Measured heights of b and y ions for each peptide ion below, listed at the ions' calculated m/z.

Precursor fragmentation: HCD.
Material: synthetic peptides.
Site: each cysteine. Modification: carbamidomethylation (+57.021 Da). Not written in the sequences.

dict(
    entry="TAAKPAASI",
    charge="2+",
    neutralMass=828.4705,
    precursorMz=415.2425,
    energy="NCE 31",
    masses=[132.102,173.092,219.134,244.129,290.171,306.179,349.695,361.208,372.224,458.261,469.277,540.314,586.356,611.351,657.393,698.383,728.430],
    heights=[0.760,0.690,0.670,0.110,0.060,0.030,0.020,0.020,0.050,1.000,0.010,0.090,0.160,0.290,0.530,0.220,0.160],
    annotation=["y1","b2","y2","b3","y3","b7^2","b8^2","y4","b4","y5","b5","b6","y6","b7","y7","b8","y8"]
)

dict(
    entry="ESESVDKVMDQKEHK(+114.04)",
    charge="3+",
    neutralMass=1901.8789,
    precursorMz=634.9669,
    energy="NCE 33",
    masses=[217.082,261.156,328.180,346.124,392.209,398.215,449.723,515.243,527.257,564.777,628.824,655.352,686.338,735.872,775.347,779.388,783.411,821.872,843.909,874.415,887.425,898.438,1029.478,1120.483,1128.547,1256.642,1371.669],
    heights=[0.380,0.560,0.070,0.050,0.190,0.480,0.060,0.140,0.210,0.150,0.310,0.320,0.780,0.420,0.170,1.000,0.230,0.170,0.440,0.080,0.320,0.600,0.750,0.100,0.290,0.040,0.050],
    annotation=["b2","y1","y4^2","b3","y5^2","y2","y6^2","y7^2","y3","y8^2","y9^2","y4","y10^2","y11^2","b7","y12^2","y5","b14^2","y13^2","b8","y14^2","y6","y7","b10","y8","y9","y10"]
)

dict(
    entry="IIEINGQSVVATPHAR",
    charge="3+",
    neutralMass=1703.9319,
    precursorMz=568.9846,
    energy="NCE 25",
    masses=[175.119,227.175,240.638,246.156,291.161,326.680,356.218,376.214,469.264,469.302,480.268,561.804,581.315,583.345,618.826,652.353,675.368,739.889,751.421,768.425,796.431,850.489,855.457,937.521,954.525,1122.601],
    heights=[0.026,0.526,0.026,0.026,0.026,0.026,0.290,0.092,0.079,0.053,0.368,0.118,0.211,0.066,0.290,0.395,0.250,1.000,0.421,0.026,0.145,0.079,0.039,0.145,0.039,0.026],
    annotation=["y1","b2","y4^2","y2","y5^2","y6^2","b3","y7^2","y9^2","b4","y4","y11^2","y5","b5","y12^2","y6","y13^2","y14^2","y7","b7","y15^2","y8","b8","y9","b9","y11"]
)

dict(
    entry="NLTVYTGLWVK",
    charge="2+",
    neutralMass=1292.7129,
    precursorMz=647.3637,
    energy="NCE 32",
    masses=[147.113,228.134,246.181,329.182,432.261,545.345,602.366,692.361,703.414,866.477,965.545,1066.593],
    heights=[0.170,0.580,0.120,0.190,0.330,0.040,0.210,0.030,0.340,0.890,0.510,1.000],
    annotation=["y1","b2","y2","b3","y3","y4","y5","b6","y6","y7","y8","y9"]
)

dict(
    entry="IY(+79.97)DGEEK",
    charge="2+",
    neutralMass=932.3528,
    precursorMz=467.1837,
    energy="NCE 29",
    masses=[147.113,276.155,357.121,462.219,577.246,820.276],
    heights=[0.280,0.100,0.370,0.120,0.410,1.000],
    annotation=["y1","y2","b2","y4","y5","y6"]
)

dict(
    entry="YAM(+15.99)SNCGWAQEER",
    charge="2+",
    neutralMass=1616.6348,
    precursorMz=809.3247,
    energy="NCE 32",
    masses=[175.119,235.108,304.162,382.143,433.204,469.175,518.219,561.263,575.241,583.218,618.757,632.300,692.274,727.793,743.249,818.379,875.401,986.349,1035.431,1057.387,1149.474,1236.506,1383.542,1454.579],
    heights=[0.310,0.340,0.400,0.310,0.410,0.040,0.040,0.440,0.020,0.080,0.020,1.000,0.060,0.020,0.030,0.310,0.930,0.020,0.730,0.020,0.470,0.950,0.090,0.020],
    annotation=["y1","b2","y2","b3","y3","b4","y8^2","y4","y9^2","b5","y10^2","y5","y11^2","y12^2","b6","y6","y7","b8","y8","b9","y9","y10","y11","y12"]
)

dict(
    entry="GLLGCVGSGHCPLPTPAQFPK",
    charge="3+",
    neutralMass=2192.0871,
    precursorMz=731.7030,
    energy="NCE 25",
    masses=[147.113,171.113,244.166,284.197,341.218,344.195,443.245,501.249,549.745,598.271,600.317,654.813,687.382,703.339,725.369,744.371,753.863,768.885,797.396,846.930,885.483,926.945,955.456,1011.998,1095.620,1098.482,1308.619],
    heights=[0.030,0.190,0.080,0.090,0.040,0.030,0.150,0.020,0.020,0.090,0.040,0.130,0.220,0.030,0.140,0.020,0.030,0.030,0.510,0.330,0.650,0.270,1.000,0.390,0.130,0.040,0.100],
    annotation=["y1","b2","y2","b3","b4","y6^2","y8^2","b5","b11^2","b12^2","b6","b13^2","y6","b14^2","y13^2","b8","b15^2","y14^2","y15^2","y16^2","y8","y17^2","y18^2","y19^2","y10","b11","b13"]
)

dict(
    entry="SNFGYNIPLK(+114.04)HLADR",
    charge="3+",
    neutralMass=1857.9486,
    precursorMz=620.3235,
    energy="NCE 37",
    masses=[175.119,202.082,290.146,306.167,349.151,361.183,406.172,427.236,474.267,483.778,532.304,588.846,611.326,727.399,755.910,829.444,853.464,966.548,1063.601,1176.685,1290.728],
    heights=[0.240,0.530,0.040,0.020,0.040,0.140,0.020,0.090,0.180,0.070,0.690,0.060,0.410,0.010,0.020,0.010,0.190,0.110,1.000,0.040,0.020],
    annotation=["y1","b2","y2","y5^2","b3","y3","b4","y6^2","y4","y7^2","y8^2","y9^2","y5","y11^2","y12^2","y13^2","y6","y7","y8","y9","y10"]
)